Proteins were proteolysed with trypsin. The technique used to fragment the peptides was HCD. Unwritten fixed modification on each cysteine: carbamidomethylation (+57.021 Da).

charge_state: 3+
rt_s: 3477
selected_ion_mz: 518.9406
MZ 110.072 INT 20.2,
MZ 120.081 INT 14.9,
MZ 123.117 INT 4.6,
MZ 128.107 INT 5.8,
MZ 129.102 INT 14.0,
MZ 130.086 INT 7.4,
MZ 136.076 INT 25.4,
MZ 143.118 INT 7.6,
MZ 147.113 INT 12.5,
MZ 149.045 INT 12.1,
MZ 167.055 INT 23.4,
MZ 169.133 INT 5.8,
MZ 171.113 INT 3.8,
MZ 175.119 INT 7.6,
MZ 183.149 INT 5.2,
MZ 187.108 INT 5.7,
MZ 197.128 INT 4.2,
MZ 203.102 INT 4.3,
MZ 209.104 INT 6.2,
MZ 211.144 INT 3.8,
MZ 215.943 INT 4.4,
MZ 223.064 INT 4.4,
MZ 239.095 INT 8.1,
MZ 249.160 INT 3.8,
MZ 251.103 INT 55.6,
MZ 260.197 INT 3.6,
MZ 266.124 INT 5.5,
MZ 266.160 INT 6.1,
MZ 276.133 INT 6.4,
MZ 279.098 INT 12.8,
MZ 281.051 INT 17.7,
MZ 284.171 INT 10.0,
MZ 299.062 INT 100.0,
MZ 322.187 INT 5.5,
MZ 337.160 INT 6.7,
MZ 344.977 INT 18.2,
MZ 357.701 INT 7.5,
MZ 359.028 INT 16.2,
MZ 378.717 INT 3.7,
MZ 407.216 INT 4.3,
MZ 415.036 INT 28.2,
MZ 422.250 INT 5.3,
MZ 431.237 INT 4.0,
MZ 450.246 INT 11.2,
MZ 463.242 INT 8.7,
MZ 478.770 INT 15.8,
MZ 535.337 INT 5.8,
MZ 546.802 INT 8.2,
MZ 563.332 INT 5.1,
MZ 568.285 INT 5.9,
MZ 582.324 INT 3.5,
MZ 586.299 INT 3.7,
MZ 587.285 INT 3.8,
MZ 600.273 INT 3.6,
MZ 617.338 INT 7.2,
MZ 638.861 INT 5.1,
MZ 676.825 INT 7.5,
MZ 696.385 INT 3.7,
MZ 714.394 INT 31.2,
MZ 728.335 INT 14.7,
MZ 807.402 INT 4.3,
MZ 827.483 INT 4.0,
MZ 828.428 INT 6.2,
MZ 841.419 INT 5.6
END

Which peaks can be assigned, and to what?
a_2 251.103
y_6 714.394
imm. Y 136.076
imm. H 110.072
imm. F 120.081
b_6 728.335
y_1-H2O 129.102
b_2 279.098
y_1 147.113
internal-LAHQ 450.246
y_2 284.171
y_9++ 546.802
y_6++ 357.701
y_1-NH3 130.086
y_5 617.338
internal-AHQ 337.160
y_2-H2O 266.160
internal-PVSFH 568.285
b_7 841.419
internal-LAH 322.187
y_11++ 638.861
y_3 431.237
y_7 827.483
y_6-H2O 696.385
b_5 600.273
y_10++ 582.324

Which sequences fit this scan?
1) DYLAHQIPVSFHK, 0.99

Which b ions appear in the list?
b2, b5, b6 and b7.

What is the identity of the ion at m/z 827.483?
That's y_7 at m/z 827.483, in other words the last 7 residues (IPVSFHK), charge 1+.

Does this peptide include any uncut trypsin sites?
No.

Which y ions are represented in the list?
y1, y2, y3, y5, y6, y7, y9, y10 and y11.